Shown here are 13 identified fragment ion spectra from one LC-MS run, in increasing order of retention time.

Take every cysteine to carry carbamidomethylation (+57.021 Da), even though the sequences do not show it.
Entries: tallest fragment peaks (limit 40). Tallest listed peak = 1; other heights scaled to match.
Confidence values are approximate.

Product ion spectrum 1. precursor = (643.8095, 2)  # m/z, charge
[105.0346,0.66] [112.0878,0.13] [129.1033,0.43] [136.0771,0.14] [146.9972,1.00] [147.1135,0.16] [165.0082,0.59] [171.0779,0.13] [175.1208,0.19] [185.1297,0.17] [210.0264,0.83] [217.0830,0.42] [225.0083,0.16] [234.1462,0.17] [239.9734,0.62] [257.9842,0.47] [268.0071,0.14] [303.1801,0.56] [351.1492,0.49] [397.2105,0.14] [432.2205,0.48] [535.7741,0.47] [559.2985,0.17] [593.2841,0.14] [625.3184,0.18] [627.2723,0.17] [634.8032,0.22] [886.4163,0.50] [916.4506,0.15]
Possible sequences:
1) TDTSEKIDYSK, probability 99%
Matched peaks: [(535.7741, "y9^2"), (129.1033, "y1-H2O"), (217.0830, "b2"), (634.8032, "precursor-H2O^2"), (625.3184, "y5"), (234.1462, "y2"), (147.1135, "y1"), (593.2841, "y10^2"), (136.0771, "Y immonium"), (397.2105, "y3")]

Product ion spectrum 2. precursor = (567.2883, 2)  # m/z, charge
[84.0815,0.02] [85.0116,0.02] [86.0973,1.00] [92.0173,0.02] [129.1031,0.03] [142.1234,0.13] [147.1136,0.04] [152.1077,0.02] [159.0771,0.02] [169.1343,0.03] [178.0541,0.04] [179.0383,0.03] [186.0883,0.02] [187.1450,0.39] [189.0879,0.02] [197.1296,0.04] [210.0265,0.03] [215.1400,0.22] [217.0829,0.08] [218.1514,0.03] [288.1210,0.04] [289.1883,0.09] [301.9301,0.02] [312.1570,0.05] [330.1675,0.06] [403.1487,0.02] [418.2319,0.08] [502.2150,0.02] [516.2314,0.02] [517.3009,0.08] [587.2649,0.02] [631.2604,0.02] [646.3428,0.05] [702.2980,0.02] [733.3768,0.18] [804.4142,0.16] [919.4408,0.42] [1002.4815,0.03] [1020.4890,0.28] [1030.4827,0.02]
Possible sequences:
1) ITDASEVEAAK, probability 99%
Matched peaks: [(86.0973, "L/I immonium"), (919.4408, "y9"), (187.1450, "a2"), (1020.4890, "y10"), (215.1400, "b2"), (733.3768, "y7"), (804.4142, "y8"), (289.1883, "y3"), (418.2319, "y4"), (217.0829, "internal TD"), (517.3009, "y5"), (330.1675, "b3"), (312.1570, "b3-H2O"), (646.3428, "y6"), (288.1210, "internal TDA"), (197.1296, "b2-H2O"), (147.1136, "y1"), (1002.4815, "y10-H2O"), (129.1031, "y1-H2O"), (218.1514, "y2"), (189.0879, "internal TD-CO"), (403.1487, "internal DASE"), (84.0815, "K-NH3 immonium"), (159.0771, "internal AS")]

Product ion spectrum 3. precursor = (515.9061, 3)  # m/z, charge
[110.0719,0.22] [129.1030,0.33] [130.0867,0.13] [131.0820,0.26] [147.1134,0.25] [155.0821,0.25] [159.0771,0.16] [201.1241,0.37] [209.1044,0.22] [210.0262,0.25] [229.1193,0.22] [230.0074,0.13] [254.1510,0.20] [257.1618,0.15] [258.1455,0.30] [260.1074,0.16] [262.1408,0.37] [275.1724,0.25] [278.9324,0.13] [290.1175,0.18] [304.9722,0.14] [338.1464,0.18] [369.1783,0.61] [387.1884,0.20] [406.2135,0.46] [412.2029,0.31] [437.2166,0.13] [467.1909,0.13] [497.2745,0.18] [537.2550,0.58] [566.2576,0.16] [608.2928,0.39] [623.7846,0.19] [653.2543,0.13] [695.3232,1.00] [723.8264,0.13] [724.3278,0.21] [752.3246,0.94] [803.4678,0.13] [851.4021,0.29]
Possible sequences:
1) VEAHEEGVSAMMQK, probability 99%
Matched peaks: [(695.3232, "y6"), (752.3246, "b7"), (537.2550, "y4"), (406.2135, "y3"), (608.2928, "y5"), (201.1241, "a2"), (129.1030, "y1-H2O"), (258.1455, "y2-NH3"), (131.0820, "internal SA-CO"), (147.1134, "y1"), (275.1724, "y2"), (209.1044, "internal AH"), (229.1193, "b2"), (110.0719, "H immonium"), (724.3278, "a7"), (623.7846, "y11^2"), (338.1464, "internal EAH"), (290.1175, "internal SAM"), (159.0771, "internal SA"), (566.2576, "b5"), (260.1074, "internal MQ"), (257.1618, "y2-H2O"), (437.2166, "b4"), (467.1909, "internal EAHE"), (723.8264, "y13^2"), (130.0867, "y1-NH3")]

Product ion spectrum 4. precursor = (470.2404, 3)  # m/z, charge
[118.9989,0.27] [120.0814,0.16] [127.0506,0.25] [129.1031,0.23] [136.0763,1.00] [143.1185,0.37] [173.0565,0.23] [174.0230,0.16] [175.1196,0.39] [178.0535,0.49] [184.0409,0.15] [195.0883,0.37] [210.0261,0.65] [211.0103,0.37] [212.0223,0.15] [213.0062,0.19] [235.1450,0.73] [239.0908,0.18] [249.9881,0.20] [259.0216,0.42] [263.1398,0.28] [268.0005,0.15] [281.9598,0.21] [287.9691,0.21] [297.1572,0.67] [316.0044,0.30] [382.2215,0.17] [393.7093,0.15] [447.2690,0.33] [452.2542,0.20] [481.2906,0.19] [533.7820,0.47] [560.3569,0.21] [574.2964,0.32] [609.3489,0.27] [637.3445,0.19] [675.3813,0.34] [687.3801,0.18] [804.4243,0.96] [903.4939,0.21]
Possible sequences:
1) GDGIYVEDISGKR, probability 99%
Matched peaks: [(136.0763, "Y immonium"), (804.4243, "y7"), (533.7820, "y9^2"), (175.1196, "y1"), (675.3813, "y6"), (447.2690, "y4"), (173.0565, "b2"), (560.3569, "y5"), (903.4939, "y8"), (452.2542, "y8^2"), (393.7093, "y7-H2O^2")]

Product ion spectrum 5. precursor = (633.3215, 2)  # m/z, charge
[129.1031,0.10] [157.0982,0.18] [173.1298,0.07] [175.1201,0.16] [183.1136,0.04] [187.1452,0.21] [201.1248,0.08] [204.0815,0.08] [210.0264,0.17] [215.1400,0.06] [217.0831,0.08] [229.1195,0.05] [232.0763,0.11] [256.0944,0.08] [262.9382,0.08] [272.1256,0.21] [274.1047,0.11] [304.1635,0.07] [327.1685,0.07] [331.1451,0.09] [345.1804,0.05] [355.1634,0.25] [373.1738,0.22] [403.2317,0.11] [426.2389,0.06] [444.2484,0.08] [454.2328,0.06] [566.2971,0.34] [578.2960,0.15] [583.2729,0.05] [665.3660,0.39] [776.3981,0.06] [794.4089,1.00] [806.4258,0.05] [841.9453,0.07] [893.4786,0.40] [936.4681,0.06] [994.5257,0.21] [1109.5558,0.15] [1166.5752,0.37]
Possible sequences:
1) VGDTVEVYVER, probability 99%
Matched peaks: [(794.4089, "y6"), (893.4786, "y7"), (665.3660, "y5"), (1166.5752, "y10"), (566.2971, "y4"), (355.1634, "b4-H2O"), (373.1738, "b4"), (994.5257, "y8"), (272.1256, "b3"), (157.0982, "b2"), (175.1201, "y1"), (1109.5558, "y9"), (274.1047, "internal GDT"), (403.2317, "y3"), (129.1031, "a2"), (217.0831, "internal DT"), (256.0944, "internal GDT-H2O"), (201.1248, "internal TV"), (304.1635, "y2"), (173.1298, "internal TV-CO"), (454.2328, "b5-H2O"), (776.3981, "y6-H2O"), (345.1804, "a4"), (229.1195, "internal VE"), (583.2729, "b6-H2O"), (183.1136, "internal TV-H2O")]

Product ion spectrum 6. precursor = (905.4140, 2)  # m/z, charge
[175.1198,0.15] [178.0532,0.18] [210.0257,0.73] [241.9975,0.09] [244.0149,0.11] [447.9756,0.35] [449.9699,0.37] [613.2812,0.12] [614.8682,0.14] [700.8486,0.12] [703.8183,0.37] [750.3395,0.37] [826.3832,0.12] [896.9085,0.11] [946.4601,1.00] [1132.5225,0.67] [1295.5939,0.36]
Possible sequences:
1) TGLDQYGEPVHGSMYR, probability 90%
Matched peaks: [(946.4601, "y8"), (1132.5225, "y10"), (703.8183, "y12-NH3^2"), (750.3395, "y6"), (1295.5939, "y11"), (175.1198, "y1"), (613.2812, "y5"), (826.3832, "y14^2"), (896.9085, "precursor-NH3^2")]

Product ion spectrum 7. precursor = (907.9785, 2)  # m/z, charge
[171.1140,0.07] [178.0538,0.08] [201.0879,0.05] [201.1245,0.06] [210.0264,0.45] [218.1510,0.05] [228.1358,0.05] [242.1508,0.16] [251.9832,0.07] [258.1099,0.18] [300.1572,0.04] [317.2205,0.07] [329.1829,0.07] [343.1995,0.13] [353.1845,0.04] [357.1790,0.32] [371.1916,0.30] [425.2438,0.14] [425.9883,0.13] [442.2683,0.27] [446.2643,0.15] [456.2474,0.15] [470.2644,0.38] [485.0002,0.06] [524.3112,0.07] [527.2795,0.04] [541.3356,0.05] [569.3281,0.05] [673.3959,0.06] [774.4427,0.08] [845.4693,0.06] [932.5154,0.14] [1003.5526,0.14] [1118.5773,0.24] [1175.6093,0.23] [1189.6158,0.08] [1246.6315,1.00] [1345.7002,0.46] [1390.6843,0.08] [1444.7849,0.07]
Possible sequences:
1) LGAEVVGADASATNIEVAK, probability 99%
Matched peaks: [(1246.6315, "y13"), (1345.7002, "y14"), (470.2644, "b5"), (357.1790, "internal NIE"), (371.1916, "b4"), (442.2683, "a5"), (1118.5773, "y11"), (258.1099, "internal GAE"), (242.1508, "b3"), (446.2643, "y4"), (456.2474, "internal NIEV"), (1003.5526, "y10"), (932.5154, "y9"), (343.1995, "a4"), (1189.6158, "y12"), (774.4427, "y7"), (1444.7849, "y15"), (329.1829, "internal TNI"), (171.1140, "b2"), (317.2205, "y3"), (673.3959, "y6"), (845.4693, "y8"), (201.1245, "y2-NH3"), (218.1510, "y2"), (541.3356, "y5-H2O"), (228.1358, "internal NI"), (569.3281, "b6"), (201.0879, "internal AE"), (353.1845, "b4-H2O"), (300.1572, "internal AEV")]

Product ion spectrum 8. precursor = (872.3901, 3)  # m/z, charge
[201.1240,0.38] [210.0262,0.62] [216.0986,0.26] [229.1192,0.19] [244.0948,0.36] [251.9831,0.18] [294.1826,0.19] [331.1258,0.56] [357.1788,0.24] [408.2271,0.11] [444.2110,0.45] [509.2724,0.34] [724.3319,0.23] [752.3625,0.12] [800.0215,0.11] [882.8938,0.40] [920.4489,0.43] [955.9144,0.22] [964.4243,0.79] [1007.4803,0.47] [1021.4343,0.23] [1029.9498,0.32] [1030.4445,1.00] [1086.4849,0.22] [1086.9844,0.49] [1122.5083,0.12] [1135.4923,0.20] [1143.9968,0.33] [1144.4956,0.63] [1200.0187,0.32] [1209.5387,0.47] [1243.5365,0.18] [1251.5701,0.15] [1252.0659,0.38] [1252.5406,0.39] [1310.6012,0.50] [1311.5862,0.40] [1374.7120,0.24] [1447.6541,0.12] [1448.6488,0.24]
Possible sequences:
1) LSQDLMYSTEHTSDSPANETNFK, probability 99%
Matched peaks: [(964.4243, "y17^2"), (1144.4956, "y20^2 13C"), (331.1258, "internal SQD"), (1310.6012, "y12"), (1086.9844, "y19^2 13C"), (1209.5387, "y11"), (1007.4803, "y9"), (444.2110, "b4"), (920.4489, "y8"), (882.8938, "y16^2"), (201.1240, "b2"), (244.0948, "internal QD"), (509.2724, "y4"), (1143.9968, "y20^2"), (1029.9498, "y18^2"), (216.0986, "internal SQ"), (357.1788, "internal QDL"), (724.3319, "y13^2"), (1021.4343, "y18-NH3^2"), (1086.4849, "y19^2"), (955.9144, "y17-NH3^2"), (1135.4923, "y20-NH3^2"), (294.1826, "y2"), (229.1192, "internal DL"), (1122.5083, "y10"), (1447.6541, "y13"), (752.3625, "y6"), (408.2271, "y3")]

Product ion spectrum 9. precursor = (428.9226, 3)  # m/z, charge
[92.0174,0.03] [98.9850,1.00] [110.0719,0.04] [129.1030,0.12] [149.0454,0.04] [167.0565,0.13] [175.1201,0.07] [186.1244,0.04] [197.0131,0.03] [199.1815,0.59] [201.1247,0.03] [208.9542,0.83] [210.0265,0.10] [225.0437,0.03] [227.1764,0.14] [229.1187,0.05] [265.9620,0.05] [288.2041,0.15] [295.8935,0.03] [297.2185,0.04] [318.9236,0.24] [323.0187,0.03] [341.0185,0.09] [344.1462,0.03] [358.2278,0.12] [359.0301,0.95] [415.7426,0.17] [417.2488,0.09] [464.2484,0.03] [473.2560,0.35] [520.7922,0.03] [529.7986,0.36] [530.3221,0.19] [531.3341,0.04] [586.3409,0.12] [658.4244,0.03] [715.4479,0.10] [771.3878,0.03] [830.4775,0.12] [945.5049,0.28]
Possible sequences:
1) LLIDDGKLELR, probability 99%
Matched peaks: [(199.1815, "a2"), (529.7986, "y9^2"), (473.2560, "y8^2"), (945.5049, "y8"), (415.7426, "y7^2"), (288.2041, "y2"), (227.1764, "b2"), (830.4775, "y7"), (358.2278, "y6^2"), (586.3409, "y10^2"), (715.4479, "y6"), (417.2488, "y3"), (175.1201, "y1"), (229.1187, "internal ID"), (186.1244, "internal GK"), (520.7922, "y9-H2O^2"), (201.1247, "internal ID-CO"), (658.4244, "y5"), (464.2484, "y8-H2O^2"), (344.1462, "internal IDD")]

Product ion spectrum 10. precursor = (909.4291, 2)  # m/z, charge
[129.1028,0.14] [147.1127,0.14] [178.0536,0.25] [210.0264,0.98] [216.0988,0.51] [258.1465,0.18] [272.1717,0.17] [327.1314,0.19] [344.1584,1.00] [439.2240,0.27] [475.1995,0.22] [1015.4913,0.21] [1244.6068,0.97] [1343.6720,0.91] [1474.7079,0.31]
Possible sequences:
1) TNQMVTQYNWLYEK, probability 99%
Matched peaks: [(344.1584, "b3"), (1244.6068, "y9"), (1343.6720, "y10"), (216.0988, "b2"), (1474.7079, "y11"), (439.2240, "y3"), (475.1995, "b4"), (1015.4913, "y7"), (327.1314, "b3-NH3"), (258.1465, "y2-H2O"), (129.1028, "y1-H2O"), (147.1127, "y1")]

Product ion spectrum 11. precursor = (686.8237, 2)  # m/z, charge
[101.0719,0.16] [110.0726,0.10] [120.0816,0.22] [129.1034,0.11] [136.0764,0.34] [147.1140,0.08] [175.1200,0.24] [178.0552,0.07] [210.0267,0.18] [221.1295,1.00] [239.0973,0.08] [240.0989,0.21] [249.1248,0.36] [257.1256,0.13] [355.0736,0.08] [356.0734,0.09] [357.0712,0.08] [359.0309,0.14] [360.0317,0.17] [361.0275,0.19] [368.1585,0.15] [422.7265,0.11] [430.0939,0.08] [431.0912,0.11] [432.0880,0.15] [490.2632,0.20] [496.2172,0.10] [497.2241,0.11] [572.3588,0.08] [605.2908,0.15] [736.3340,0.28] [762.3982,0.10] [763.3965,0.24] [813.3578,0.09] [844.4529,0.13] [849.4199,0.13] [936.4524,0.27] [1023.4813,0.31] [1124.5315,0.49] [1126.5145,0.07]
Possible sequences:
1) TFTSSLMDSIDR, probability 99%
Matched peaks: [(221.1295, "a2"), (1124.5315, "y10"), (249.1248, "b2"), (1023.4813, "y9"), (736.3340, "y6"), (936.4524, "y8"), (175.1200, "y1"), (120.0816, "F immonium"), (490.2632, "y4"), (605.2908, "y5"), (849.4199, "y7")]

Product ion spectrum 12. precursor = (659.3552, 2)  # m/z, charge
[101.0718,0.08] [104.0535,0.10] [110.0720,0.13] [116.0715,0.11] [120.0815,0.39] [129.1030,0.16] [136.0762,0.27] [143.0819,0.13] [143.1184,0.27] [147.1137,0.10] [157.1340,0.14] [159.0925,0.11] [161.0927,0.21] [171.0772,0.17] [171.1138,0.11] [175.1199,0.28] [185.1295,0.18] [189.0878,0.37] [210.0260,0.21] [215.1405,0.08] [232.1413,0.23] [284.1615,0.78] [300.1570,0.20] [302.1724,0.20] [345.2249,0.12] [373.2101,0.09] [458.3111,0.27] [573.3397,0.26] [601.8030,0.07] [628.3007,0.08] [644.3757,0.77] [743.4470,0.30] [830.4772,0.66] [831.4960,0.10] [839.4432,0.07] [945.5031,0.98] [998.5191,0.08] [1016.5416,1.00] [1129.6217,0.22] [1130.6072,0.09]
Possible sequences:
1) STLADSVADLIGR, probability 99%
Matched peaks: [(1016.5416, "y10"), (945.5031, "y9"), (284.1615, "b3-H2O"), (644.3757, "y6"), (830.4772, "y8"), (189.0878, "b2"), (743.4470, "y7"), (175.1199, "y1"), (458.3111, "y4"), (143.1184, "internal VA-CO"), (573.3397, "y5"), (232.1413, "y2"), (1129.6217, "y11"), (161.0927, "a2"), (302.1724, "b3"), (300.1570, "internal LAD"), (185.1295, "internal LA"), (171.0772, "b2-H2O"), (157.1340, "internal LA-CO"), (345.2249, "y3"), (171.1138, "internal VA"), (373.2101, "b4"), (215.1405, "internal TL")]

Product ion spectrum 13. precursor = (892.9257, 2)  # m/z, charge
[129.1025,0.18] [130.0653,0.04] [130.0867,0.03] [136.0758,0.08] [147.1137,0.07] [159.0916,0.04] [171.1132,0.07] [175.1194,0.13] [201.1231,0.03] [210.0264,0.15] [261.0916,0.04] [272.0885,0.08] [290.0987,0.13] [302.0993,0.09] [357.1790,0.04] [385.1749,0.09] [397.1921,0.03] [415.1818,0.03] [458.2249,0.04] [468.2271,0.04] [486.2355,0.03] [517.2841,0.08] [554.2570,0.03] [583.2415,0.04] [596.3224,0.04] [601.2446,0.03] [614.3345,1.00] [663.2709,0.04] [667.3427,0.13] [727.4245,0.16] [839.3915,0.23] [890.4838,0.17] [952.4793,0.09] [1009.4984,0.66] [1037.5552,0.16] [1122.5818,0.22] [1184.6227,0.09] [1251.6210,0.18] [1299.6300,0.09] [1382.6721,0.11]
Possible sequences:
1) SDSLMEIGLGDLYSER, probability 99%
Matched peaks: [(1009.4984, "y9"), (839.3915, "y7"), (1122.5818, "y10"), (1251.6210, "y11"), (667.3427, "y5"), (175.1194, "y1"), (290.0987, "b3"), (1382.6721, "y12"), (952.4793, "y8"), (385.1749, "b4-H2O"), (272.0885, "b3-H2O"), (136.0758, "Y immonium"), (663.2709, "b6"), (468.2271, "y8-NH3^2"), (261.0916, "internal ME"), (201.1231, "internal SL"), (554.2570, "y4")]
Probable second peptide in the scan: LGEDADFFYLPPMAAK [z=2] - y1 147.1137, b2 171.1132, b4 415.1818, y5 517.2841, b6 601.2446, y6 614.3345, y8 890.4838, y9 1037.5552, y10 1184.6227

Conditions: Enzymatic digestion was performed using trypsin. MS instrument: Q Exactive.